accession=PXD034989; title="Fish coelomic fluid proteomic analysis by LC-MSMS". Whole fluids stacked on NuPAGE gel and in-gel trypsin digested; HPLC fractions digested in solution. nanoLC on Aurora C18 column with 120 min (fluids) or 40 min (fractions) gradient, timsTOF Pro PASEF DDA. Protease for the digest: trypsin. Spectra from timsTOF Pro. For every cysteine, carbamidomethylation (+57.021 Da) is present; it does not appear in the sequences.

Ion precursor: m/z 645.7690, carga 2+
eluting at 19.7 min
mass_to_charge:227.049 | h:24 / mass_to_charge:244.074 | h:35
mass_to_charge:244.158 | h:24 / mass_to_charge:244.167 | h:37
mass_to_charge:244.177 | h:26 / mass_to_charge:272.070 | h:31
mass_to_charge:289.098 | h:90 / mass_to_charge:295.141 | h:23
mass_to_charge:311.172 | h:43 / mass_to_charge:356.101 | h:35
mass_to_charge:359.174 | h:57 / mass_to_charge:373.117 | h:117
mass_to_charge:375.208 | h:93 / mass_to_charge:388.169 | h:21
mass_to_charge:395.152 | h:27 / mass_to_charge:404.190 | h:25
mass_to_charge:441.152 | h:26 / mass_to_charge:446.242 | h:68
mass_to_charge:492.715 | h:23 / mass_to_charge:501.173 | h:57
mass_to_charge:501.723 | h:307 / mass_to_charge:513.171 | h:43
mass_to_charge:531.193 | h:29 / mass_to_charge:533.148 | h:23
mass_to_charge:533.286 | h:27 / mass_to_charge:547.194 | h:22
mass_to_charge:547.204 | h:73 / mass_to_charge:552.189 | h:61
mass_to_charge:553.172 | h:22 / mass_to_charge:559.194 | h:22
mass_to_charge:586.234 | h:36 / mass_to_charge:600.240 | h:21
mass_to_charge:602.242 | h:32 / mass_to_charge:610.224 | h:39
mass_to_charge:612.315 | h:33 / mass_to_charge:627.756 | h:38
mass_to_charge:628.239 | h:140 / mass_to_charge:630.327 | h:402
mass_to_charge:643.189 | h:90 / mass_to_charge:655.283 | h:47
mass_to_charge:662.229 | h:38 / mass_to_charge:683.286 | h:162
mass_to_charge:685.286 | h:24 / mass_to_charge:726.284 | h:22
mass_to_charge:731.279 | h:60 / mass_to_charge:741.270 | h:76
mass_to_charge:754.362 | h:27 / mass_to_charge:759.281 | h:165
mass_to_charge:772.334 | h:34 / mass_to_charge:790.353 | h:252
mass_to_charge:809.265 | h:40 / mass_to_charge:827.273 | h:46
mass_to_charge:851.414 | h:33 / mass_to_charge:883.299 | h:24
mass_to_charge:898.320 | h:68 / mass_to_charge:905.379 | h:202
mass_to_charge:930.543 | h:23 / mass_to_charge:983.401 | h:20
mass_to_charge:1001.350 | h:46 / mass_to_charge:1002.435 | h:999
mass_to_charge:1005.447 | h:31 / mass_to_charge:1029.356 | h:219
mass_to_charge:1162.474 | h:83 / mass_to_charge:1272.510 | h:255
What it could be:
- QCPDCPSAMPK (0.99)
Chemical formula: C51H83N15O18S3
Calculated monoisotopic mass: 1289.5203 Da
Share of listed intensity explained: 64%
Neutral mass: 1289.523 Da
Stretches of unproven order: P10-K11
Fragment matches:
ion	m/z
y2	244.167
b2-NH3	272.070
b2	289.098
CPD internal	373.117
y3	375.208
y4	446.242
y9-H2O(2+)	492.715
b4	501.173
y9(2+)	501.723
CPDC internal	533.148
y5	533.286
y6-H2O	612.315
PDCPSA internal	628.239
y6	630.327
b5-H2O	643.189
y7-H2O	772.334
y7	790.353
b7-H2O	827.273
b8-H2O	898.320
y8	905.379
y9	1002.435
b9-H2O	1029.356
y10	1162.474